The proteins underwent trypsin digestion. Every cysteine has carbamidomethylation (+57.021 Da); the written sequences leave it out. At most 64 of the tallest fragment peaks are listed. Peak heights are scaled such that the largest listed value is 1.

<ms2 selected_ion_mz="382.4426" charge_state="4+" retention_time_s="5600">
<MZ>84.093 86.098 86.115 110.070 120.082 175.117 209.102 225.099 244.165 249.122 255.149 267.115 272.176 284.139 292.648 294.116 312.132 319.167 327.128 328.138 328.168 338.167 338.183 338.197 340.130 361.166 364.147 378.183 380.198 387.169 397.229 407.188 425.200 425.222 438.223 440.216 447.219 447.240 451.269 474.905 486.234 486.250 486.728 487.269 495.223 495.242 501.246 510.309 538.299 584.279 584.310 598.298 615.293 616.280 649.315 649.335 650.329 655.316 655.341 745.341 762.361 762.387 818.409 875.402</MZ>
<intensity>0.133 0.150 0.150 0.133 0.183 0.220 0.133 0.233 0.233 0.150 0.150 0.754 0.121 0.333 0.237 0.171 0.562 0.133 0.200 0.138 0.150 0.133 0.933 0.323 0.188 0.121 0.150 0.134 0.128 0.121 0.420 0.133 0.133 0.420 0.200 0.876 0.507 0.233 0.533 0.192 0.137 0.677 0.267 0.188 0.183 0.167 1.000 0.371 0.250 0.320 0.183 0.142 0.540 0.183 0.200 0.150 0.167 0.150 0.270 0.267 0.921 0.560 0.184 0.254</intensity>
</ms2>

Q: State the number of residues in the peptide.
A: A total of 14 residues.

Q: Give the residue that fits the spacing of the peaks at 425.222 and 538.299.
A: The residue matching the gap of 113.077 is leucine or isoleucine (L/I), residue mass 113.084.

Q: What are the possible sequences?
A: SSHIINGYAHSNAR
Probability correct: 99%

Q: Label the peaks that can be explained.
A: {"L/I immonium": 86.098, "H immonium": 110.070, "y1": 175.117, "a3": 284.139, "y5^2": 292.648, "b3-H2O": 294.116, "b3": 312.132, "y6-H2O^2": 319.167, "y6^2": 328.168, "SHI internal": 338.183, "parent-NH3^4": 378.183, "b4": 425.222, "y4": 447.240, "SHII internal": 451.269, "y9-H2O^2": 486.234, "y9^2": 495.223, "b5": 538.299, "y5": 584.279, "y6": 655.316, "y8": 875.402}

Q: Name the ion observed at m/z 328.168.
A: Peak m/z 328.168 -> y6^2: the last 6 residues (AHSNAR), charge 2+.

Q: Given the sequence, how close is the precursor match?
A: The calculated value is m/z 382.4419, and the resulting error is +1.8 ppm.

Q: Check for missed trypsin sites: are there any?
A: No site was missed.

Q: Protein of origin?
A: Elongation factor Ts (tsf, P55975, Helicobacter pylori), residues 150 to 163.